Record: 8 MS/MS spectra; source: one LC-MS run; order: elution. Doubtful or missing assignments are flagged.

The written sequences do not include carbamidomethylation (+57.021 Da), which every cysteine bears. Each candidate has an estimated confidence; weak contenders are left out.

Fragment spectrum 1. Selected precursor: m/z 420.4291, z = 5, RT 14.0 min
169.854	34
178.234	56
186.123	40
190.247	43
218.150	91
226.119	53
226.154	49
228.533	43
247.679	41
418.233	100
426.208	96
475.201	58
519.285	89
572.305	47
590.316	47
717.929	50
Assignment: GKSASSPKPDTKVPQATAEAK, probability 90%
Mass error: +1.2 ppm
Order taken from the database: G1-K2, S3-Q15, A18-E19, A20-K21
Fragment annotation: 218.150: y2; 418.233: y4; 519.285: y5; 590.316: y6; 186.123: b2; 572.305: y6-H2O; 226.119: int. PQ; 226.154: int. PK

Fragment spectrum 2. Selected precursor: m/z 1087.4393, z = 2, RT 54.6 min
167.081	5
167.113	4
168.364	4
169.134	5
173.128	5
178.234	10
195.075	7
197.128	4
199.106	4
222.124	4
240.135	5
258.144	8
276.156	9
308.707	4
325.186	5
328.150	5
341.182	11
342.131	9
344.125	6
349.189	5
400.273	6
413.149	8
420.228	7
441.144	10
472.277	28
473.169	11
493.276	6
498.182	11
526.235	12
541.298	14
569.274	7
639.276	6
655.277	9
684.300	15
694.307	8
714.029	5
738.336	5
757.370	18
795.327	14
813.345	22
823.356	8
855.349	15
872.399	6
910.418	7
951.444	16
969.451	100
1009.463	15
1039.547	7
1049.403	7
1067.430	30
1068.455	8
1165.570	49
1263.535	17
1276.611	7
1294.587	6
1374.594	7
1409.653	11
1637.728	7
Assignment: ASLS(ph)PMDEPVPDSES(ph)PVEK, probability 90% or AS(ph)LSPMDEPVPDSES(ph)PVEK, probability 10%
Same sequence; the site is what is uncertain.
Mass error: +3.0 ppm
Order taken from the database: A1-V10, P11-D12, S13-E14, P16-V17, E18-K19
Fragment annotation (first sequence): 276.156: y2; 472.277: y4; 639.276: y5; 855.349: y7; 1067.430: y9; 258.144: y2-H2O; 541.298: y5-H3PO4; 757.370: y7-H3PO4; 872.399: y8-H3PO4; 969.451: y9-H3PO4; 1165.570: y11-H3PO4; 1374.594: y12-H2O; 1409.653: y13-H3PO4; 1637.728: y15-H3PO4; 341.182: b4-H3PO4; 569.274: b6-H3PO4; 684.300: b7-H3PO4; 813.345: b8-H3PO4; 1009.463: b10-H3PO4; 169.134: int. PV-CO; 197.128: int. PV; 342.131: int. DEP; 344.125: int. PMD; 473.169: int. PMDE

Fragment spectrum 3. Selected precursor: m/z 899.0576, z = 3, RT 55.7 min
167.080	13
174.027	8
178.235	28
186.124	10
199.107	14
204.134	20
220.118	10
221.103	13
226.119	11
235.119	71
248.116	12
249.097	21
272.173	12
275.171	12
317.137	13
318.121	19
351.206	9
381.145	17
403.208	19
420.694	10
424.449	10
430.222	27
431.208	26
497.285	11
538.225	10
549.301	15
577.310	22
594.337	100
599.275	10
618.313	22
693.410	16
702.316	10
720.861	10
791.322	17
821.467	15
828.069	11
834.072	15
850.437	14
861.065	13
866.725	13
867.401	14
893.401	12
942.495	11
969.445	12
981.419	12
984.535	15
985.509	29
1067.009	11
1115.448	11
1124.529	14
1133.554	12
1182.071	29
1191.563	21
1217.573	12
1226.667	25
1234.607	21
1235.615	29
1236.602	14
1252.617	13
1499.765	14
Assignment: HPSYRS(ph)EPS(ph)LEPESFRSPTFGK, probability 10% or HPS(ph)YRS(ph)EPSLEPESFRSPTFGK, probability 10% or HPSY(ph)RSEPSLEPESFRS(ph)PTFGK, probability 10% or HPS(ph)YRSEPS(ph)LEPESFRSPTFGK, probability 10%
Same sequence; the site is what is uncertain.
Fragment annotation (first sequence): 204.134: y2; 351.206: y3; 549.301: y5; 1252.617: y11; 235.119: b2; 186.124: y2-H2O; 1234.607: y11-H2O; 1235.615: y11-NH3; 981.419: b16-H3PO4 2+

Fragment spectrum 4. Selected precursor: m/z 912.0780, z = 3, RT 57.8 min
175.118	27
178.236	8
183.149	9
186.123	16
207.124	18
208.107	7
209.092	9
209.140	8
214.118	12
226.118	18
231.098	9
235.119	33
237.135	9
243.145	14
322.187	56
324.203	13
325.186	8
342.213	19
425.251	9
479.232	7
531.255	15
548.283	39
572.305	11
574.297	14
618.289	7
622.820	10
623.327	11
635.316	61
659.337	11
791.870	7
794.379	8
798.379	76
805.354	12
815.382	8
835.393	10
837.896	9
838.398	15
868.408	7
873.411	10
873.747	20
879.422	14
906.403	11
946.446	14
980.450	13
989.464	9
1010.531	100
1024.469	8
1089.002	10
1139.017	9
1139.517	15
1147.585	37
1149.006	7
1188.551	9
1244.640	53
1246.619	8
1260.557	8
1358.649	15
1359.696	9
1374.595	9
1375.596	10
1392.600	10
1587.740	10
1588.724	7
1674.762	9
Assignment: KNVTESS(ph)SFSGGDNPHVLYSPEFR, probability 55% or KNVTESSS(ph)FSGGDNPHVLYSPEFR, probability 40%
Same sequence; the site is what is uncertain.
Fragment annotation (first sequence): 175.118: y1; 322.187: y2; 226.118: y3 2+; 548.283: y4; 635.316: y5; 798.379: y6; 1010.531: y8; 1147.585: y9; 574.297: y9 2+; 1244.640: y10; 622.820: y10 2+; 1587.740: y14; 794.379: y14 2+; 837.896: y15 2+; 243.145: b2; 342.213: b3; 572.305: b5; 659.337: b6; 531.255: y4-NH3; 618.289: y5-NH3; 989.464: y18-H3PO4 2+; 324.203: b3-H2O; 325.186: b3-NH3; 425.251: b4-H2O; 815.382: b8-H3PO4; 1392.600: b14-H3PO4; 879.422: p-H3PO4 3+; 906.403: p-NH3 3+; 186.123: int. NV-CO; 207.124: int. PH-CO; 209.140: int. HV-CO; 214.118: int. NV; 231.098: int. TE; 235.119: int. PH; 237.135: int. HV; 623.327: y10 2+ iso1; 838.398: y15 2+ iso1

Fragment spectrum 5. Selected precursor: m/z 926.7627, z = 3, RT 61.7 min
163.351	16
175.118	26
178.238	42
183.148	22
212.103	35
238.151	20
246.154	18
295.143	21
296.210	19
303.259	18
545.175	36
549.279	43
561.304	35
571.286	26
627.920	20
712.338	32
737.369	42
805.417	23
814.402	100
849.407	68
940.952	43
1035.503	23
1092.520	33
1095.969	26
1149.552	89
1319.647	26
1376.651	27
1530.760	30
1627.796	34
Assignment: LPNTYPNS(ph)PSPGPGGLGGSVHYATMAR, probability 60% or LPNTYPNSPS(ph)PGPGGLGGSVHYATMAR, probability 35%
Same sequence; the site is what is uncertain.
Fragment annotation (first sequence): 175.118: y1; 246.154: y2; 549.279: y5; 712.338: y6; 849.407: y7; 1035.503: y9; 1092.520: y10; 1149.552: y11; 1319.647: y13; 1376.651: y14; 737.369: y15 2+; 1530.760: y16; 1627.796: y17; 814.402: y17 2+; 940.952: y20-H3PO4 2+; 571.286: b5-H2O; 183.148: a2; 212.103: int. PN

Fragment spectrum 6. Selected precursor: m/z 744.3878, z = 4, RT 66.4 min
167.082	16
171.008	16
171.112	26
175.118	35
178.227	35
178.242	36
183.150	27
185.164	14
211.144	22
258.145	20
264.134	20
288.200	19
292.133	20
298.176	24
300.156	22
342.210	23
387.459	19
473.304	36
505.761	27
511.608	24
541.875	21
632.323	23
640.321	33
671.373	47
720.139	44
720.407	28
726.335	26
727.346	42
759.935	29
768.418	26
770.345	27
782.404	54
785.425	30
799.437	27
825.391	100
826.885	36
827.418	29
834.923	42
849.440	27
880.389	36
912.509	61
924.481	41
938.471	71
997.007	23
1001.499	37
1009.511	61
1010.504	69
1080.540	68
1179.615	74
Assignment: AVEMHSAVIAAVKPLSSSSVLQES(ph)PTKK, probability 90%
Mass error: -0.8 ppm
Order taken from the database: A1-V2, M4-A7, K13-V20, L21-S24, P25-K28
Fragment annotation: 473.304: y4; 1010.504: y8; 632.323: y17 3+; 171.112: b2; 300.156: b3; 726.335: b7; 825.391: b8; 938.471: b9; 1009.511: b10; 1080.540: b11; 1179.615: b12; 671.373: y6-H3PO4; 799.437: y7-H3PO4; 880.389: y7-NH3; 912.509: y8-H3PO4; 785.425: y15-H3PO4 2+; 924.481: b19-H2O 2+; 183.150: int. PL-CO; 211.144: int. PL; 258.145: int. SAV; 298.176: int. PLS

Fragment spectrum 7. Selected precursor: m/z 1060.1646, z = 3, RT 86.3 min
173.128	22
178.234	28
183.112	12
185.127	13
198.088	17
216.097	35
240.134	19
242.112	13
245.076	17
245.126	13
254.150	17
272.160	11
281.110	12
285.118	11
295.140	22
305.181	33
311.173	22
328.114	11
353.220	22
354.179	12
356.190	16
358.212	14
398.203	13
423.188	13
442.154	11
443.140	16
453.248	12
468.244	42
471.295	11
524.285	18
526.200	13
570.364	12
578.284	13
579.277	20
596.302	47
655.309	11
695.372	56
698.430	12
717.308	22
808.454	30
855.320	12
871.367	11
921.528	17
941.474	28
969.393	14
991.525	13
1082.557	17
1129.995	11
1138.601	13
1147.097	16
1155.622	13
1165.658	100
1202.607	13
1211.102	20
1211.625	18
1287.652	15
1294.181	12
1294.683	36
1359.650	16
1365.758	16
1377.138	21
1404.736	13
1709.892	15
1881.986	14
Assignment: ISQSEDEES(ph)IVGDGETKEPFLLVQYSAK, probability 50% or IS(ph)QSEDEESIVGDGETKEPFLLVQYSAK, probability 25% or ISQS(ph)EDEESIVGDGETKEPFLLVQYSAK, probability 10%
Same sequence; the site is what is uncertain.
Fragment annotation (first sequence): 305.181: y3; 468.244: y4; 596.302: y5; 695.372: y6; 808.454: y7; 921.528: y8; 1165.658: y10; 1294.683: y11; 1709.892: y15; 1881.986: y17; 941.474: y17 2+; 578.284: y5-H2O; 579.277: y5-NH3; 1211.102: y22-H3PO4 2+; 183.112: b2-H2O; 311.173: b3-H2O; 398.203: b4-H2O; 173.128: a2; 198.088: int. SQ-H2O; 216.097: int. SQ; 245.076: int. ED; 245.126: int. PF; 358.212: int. PFL; 471.295: int. PFLL; 570.364: int. PFLLV

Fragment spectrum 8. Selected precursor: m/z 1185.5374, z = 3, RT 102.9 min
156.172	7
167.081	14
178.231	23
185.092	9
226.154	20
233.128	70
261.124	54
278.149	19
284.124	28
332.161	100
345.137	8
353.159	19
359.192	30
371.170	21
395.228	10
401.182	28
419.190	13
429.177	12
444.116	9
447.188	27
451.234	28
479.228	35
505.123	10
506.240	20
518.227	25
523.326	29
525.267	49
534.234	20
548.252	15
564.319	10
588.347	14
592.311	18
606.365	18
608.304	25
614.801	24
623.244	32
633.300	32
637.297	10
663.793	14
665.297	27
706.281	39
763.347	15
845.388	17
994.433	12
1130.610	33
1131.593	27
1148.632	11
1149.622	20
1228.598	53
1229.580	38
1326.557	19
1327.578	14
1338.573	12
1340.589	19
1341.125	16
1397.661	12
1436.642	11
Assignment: DAPYAFLPSWYVETMTQDLPPLSKT(ph)PS(ph)PKD, probability 80% or DAPYAFLPSWYVETMTQDLPPLS(ph)KTPS(ph)PKD, probability 10%
Same sequence; the site is what is uncertain.
Fragment annotation (first sequence): 359.192: y3; 623.244: y5; 663.793: y11 2+; 1340.589: y22 2+; 284.124: b3; 447.188: b4; 518.227: b5; 665.297: b6; 525.267: y5-H3PO4; 706.281: y6-H3PO4; 1228.598: y11-H3PO4; 614.801: y11-H3PO4 2+; 1436.642: y24-H2O 2+; 429.177: b4-H2O; 419.190: a4; 637.297: a6; 332.161: int. APY; 353.159: int. PSW-H2O; 371.170: int. PSW; 395.228: int. PPLS; 479.228: int. PYAF; 523.326: int. PPLSK; 534.234: int. PSWY; 592.311: int. PYAFL; 633.300: int. PSWYV

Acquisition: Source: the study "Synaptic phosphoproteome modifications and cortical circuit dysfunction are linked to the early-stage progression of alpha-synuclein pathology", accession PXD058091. Sample origin: Mus musculus. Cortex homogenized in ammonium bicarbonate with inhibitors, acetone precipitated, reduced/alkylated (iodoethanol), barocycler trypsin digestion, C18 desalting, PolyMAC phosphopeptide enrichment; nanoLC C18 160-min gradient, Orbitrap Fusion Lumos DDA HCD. Digest: trypsin. Note that the data were acquired on Orbitrap Fusion Lumos with HCD fragmentation.